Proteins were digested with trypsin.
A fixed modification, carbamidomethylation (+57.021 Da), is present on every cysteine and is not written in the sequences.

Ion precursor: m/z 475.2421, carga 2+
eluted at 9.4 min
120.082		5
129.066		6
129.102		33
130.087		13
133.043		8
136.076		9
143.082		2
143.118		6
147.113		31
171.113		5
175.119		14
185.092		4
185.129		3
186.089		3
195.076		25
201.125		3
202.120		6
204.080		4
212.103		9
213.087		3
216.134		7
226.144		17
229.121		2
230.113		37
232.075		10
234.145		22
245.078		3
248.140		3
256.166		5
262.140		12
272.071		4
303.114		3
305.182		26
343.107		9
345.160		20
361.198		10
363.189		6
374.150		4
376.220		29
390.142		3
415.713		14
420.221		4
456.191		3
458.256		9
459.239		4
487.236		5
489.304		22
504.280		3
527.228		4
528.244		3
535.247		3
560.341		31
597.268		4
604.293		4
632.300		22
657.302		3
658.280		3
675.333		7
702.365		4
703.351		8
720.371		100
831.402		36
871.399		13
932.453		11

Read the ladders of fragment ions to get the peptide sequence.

Precursor neutral mass is 948.470 Da (m/z 475.2421, charge state 2+).

y series, C-terminal end first, starting from the mass of water plus a proton (19.018):
y1 147.113: +128.095 = K
y2 234.145: +87.032 = S
y3 305.182: +71.037 = A
y4 376.220: +71.038 = A
y5 489.304: +113.084 = L/I
y6 560.341: +71.037 = A
y7 720.371: +160.030 = C(+57.02)
Taking the last y ion from MH+ leaves 229.11 = tentatively Q + T, order unknown

b-ion series, N-terminus onward, starting at 1.007 (a proton):
b2 230.113: +229.106 = tentatively Q + T, order unknown
b3 390.142: +160.029 = C(+57.02)

What the steps support is [gap 229.106]CALAASK; they leave the rest open. Read L as L or I.

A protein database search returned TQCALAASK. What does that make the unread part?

TQ accounts for the 229.106 gap (calc. 229.106).
Peptide mass: 948.470 Da (calculated).

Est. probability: 0.99
Identified fragments:
mz,ion
129.102,y1-H2O
130.087,y1-NH3
133.043,immonium C(cam)
143.082,int. AA
147.113,y1
185.129,int. AL
202.120,a2
204.080,int. CA-CO
212.103,b2-H2O
213.087,b2-NH3
216.134,y2-H2O
230.113,b2
232.075,int. CA
234.145,y2
256.166,int. ALA
305.182,y3
345.160,int. CAL
376.220,y4
390.142,b3
415.713,y8-H2O++
489.304,y5
560.341,y6
702.365,y7-H2O
703.351,y7-NH3
720.371,y7
831.402,y8-NH3